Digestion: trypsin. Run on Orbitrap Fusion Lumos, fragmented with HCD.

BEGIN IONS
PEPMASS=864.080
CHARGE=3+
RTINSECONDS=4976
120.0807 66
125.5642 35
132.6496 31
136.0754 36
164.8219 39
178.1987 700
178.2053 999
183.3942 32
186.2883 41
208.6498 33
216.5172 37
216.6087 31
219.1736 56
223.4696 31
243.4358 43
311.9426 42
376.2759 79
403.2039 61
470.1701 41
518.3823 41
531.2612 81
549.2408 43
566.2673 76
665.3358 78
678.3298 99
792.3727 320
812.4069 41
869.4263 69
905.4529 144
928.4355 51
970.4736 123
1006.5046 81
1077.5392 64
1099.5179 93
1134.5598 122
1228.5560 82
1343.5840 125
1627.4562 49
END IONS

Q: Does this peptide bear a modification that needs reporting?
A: Yes. Modification list: a TMT 6/10/11-plex tag on the N-terminus.

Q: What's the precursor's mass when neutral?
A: The value is 2589.218 Da, the product of (m/z − 1.00728) and 3.

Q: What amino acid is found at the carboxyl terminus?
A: R, that is, arginine.

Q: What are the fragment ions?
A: 403.2039 (y4); 566.2673 (y5); 665.3358 (y6); 812.4069 (y7); 869.4263 (y8); 970.4736 (y9); 1099.5179 (y10); 1228.5560 (y11); 1343.5840 (y12); 531.2612 (b3); 678.3298 (b4); 792.3727 (b5); 905.4529 (b6); 1006.5046 (b7); 1077.5392 (b8); 1134.5598 (b9); 549.2408 (y5-NH3); 120.0807 (imm(F)); 136.0754 (imm(Y))

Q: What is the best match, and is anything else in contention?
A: (tmt)-DEGFNITAGIDEETGFVYGGNR
Reliability: 0.99
Could also be: -